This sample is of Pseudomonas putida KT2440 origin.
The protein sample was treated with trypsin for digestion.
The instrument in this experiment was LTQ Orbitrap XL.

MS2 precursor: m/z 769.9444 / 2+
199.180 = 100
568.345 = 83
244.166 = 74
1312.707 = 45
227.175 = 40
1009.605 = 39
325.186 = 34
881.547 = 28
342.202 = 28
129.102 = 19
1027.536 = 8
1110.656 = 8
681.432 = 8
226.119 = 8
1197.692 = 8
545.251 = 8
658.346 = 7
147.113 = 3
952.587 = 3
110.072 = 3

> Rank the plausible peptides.
IIDSTGALSLPQVPK
Chance of being right: 99%

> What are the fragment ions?
- 147.113: y1
- 244.166: y2
- 568.345: y5
- 681.432: y6
- 881.547: y8
- 952.587: y9
- 1009.605: y10
- 1110.656: y11
- 1197.692: y12
- 1312.707: y13
- 227.175: b2
- 342.202: b3
- 658.346: b7
- 129.102: y1-H2O
- 199.180: a2
- 226.119: PQ internal
- 325.186: PQV internal

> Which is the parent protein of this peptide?
Dihydrolipoyl dehydrogenase 3 (lpd3, P31046), residues 161 to 175 (not unique: other genes encoding it, 9).

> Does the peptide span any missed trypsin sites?
Zero missed sites.